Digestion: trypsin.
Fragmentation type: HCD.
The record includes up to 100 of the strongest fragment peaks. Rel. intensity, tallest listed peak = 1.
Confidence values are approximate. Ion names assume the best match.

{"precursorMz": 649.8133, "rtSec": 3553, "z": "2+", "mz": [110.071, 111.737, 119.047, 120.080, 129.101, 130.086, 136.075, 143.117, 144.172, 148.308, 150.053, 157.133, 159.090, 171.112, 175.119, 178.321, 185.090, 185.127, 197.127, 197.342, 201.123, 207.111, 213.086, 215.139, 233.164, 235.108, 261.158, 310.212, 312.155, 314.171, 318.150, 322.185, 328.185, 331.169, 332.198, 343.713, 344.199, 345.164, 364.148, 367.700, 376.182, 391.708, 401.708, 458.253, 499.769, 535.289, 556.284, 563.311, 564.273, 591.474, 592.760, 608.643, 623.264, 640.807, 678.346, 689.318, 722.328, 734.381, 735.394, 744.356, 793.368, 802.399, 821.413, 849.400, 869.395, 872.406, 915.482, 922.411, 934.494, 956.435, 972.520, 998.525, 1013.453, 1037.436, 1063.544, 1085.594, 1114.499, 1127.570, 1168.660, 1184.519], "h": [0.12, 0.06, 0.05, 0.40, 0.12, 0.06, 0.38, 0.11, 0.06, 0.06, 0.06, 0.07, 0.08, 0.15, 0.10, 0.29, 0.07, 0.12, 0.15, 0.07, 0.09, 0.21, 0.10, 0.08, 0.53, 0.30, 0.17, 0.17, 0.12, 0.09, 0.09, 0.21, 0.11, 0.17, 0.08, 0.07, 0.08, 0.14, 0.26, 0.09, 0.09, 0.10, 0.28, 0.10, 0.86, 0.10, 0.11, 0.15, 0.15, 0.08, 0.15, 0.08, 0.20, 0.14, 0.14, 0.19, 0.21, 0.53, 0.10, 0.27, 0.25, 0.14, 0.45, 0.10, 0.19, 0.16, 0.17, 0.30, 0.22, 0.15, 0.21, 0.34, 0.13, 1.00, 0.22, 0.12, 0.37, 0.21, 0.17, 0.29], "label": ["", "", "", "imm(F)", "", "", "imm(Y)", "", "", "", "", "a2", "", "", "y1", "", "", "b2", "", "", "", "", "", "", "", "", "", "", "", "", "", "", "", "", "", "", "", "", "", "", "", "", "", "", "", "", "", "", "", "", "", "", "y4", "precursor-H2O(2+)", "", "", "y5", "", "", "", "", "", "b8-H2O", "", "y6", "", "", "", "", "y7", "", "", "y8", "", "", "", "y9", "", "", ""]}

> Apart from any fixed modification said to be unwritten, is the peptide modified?
Yes; N-ethylmaleimide on C9.

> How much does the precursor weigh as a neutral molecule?
Neutral mass = 2 × (m/z − 1.00728) = 1297.612 Da.

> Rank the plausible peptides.
LATGSFVYC(nem)GR, probability 99%